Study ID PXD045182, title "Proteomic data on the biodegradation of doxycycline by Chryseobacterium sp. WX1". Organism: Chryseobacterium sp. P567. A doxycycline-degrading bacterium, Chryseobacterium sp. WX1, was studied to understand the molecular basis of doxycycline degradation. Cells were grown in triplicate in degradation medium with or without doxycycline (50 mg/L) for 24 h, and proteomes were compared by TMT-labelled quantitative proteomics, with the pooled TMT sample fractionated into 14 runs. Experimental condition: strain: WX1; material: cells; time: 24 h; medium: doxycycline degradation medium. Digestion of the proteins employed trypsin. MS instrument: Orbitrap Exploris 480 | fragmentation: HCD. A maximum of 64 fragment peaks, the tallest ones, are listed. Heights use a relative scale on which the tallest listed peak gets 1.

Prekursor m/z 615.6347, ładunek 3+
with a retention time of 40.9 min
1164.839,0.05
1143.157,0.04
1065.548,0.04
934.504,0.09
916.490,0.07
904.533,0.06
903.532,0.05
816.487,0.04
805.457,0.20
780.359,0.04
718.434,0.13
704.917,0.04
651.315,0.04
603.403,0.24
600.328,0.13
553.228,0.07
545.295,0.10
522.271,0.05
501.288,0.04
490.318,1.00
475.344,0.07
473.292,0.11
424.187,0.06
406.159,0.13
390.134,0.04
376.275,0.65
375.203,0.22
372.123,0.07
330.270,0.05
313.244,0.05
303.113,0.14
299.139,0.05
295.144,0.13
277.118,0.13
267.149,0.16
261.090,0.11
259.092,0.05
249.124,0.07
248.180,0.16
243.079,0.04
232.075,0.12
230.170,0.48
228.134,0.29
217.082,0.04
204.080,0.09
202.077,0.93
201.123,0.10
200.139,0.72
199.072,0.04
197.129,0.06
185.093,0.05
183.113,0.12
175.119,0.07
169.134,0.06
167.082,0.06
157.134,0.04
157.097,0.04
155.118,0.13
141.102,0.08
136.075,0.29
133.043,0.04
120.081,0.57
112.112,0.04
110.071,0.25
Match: NIFFEEMESDLNK(tmt)
Estimated confidence: likely
Competing matches: NLFFEEMESDLNK(tmt) - unlikely
Observed mass: 1843.882 Da
Fragment matches under the best match: imm F (120.081), internal-ES-H2O (199.072), a2 (200.139), internal-ES (217.082), b2 (228.134), intact tag (230.170), internal-EM-H2O (243.079), internal-FE-CO (249.124), internal-EE (259.092), internal-EM (261.090), internal-FF-CO (267.149), internal-FE (277.118), internal-FF (295.144), internal-EEM-H2O (372.123), b3 (375.203), y1 (376.275), internal-EEM (390.134), internal-FEE (406.159), internal-FFE (424.187), y2-NH3 (473.292), y2 (490.318), b4 (522.271), internal-FFEE (553.228), y3 (603.403), b5 (651.315), y4 (718.434), b6 (780.359), y5 (805.457), y6-H2O (916.490), y6 (934.504), y7 (1065.548)